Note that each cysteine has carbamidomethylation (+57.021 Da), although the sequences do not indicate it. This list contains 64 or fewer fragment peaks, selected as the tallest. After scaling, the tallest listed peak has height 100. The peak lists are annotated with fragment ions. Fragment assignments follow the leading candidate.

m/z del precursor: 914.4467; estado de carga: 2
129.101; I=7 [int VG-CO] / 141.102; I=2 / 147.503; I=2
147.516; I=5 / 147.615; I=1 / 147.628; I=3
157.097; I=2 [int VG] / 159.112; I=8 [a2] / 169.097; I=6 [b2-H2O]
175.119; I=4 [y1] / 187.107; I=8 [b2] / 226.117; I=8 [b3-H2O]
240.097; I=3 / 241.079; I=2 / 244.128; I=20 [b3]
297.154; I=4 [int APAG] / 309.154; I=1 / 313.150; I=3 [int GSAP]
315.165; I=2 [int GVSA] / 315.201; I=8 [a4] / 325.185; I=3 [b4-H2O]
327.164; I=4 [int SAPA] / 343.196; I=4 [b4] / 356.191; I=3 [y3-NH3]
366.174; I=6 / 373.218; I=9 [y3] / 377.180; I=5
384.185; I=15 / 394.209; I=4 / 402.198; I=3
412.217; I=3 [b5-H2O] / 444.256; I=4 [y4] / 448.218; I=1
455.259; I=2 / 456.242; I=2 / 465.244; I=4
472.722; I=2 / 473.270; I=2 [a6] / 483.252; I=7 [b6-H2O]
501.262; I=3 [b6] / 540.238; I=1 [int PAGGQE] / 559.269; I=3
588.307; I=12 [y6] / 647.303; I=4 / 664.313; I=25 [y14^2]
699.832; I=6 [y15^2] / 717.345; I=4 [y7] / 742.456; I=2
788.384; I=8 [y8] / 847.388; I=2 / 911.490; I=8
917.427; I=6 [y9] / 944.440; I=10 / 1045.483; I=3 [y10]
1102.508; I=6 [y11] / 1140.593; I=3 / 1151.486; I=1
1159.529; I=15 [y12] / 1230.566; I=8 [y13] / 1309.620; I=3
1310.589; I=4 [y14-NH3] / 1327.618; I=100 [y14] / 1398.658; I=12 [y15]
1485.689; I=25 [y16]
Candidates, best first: {"SVGVSAPAGGQEAEGSAPTR": "almost certain"}
Elemental formula: C74H122N24O30
Mass error: +1.6 ppm
Cleavages seen: 16 of 19
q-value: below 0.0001
Protein: Megakaryocyte-associated tyrosine-protein kinase (Matk, P41242)
Residues: 482-501
Taxon: Mus musculus

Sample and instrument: In terms of species, the sample is from Mus musculus. Conditions of this sample: material: whole brain; genotype: wild type (Grb2 fl/fl control). The proteins had been digested by trypsin. Fragmentation was carried out by HCD, with Q Exactive Plus as the instrument.